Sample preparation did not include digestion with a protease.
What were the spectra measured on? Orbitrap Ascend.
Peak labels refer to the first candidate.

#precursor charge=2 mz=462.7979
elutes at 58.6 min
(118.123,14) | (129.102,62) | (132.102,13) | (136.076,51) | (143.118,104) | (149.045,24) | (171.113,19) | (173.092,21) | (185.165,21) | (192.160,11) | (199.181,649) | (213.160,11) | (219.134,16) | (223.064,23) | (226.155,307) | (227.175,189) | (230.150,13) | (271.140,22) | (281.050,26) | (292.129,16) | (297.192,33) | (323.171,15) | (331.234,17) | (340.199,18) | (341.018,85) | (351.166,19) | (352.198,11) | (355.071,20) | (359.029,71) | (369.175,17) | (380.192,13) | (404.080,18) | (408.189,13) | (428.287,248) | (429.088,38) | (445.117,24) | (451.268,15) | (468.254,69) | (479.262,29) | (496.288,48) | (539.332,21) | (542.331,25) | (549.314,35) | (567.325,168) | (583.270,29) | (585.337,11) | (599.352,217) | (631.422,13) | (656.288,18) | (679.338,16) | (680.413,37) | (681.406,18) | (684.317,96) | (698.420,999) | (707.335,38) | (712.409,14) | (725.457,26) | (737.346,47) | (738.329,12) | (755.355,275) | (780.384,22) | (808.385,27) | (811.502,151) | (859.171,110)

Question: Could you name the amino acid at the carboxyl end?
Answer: Residue: leucine or isoleucine (L/I).

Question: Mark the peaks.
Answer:
m/z 698.420: y7+
m/z 199.181: a2+
m/z 226.155: PK internal
m/z 428.287: y4+
m/z 599.352: y6+
m/z 227.175: b2+
m/z 811.502: y8+
m/z 297.192: PKA internal
m/z 542.331: y5+
m/z 271.140: VGN internal
m/z 185.165: IV-CO internal
m/z 340.199: NPK internal
m/z 331.234: y3+
m/z 132.102: y1+
m/z 213.160: IV internal

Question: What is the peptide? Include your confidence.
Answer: IIVGNPKAL, high, 99%

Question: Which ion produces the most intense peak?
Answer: m/z 698.420 represents y7+, namely the last 7 residues (VGNPKAL), charge 1+.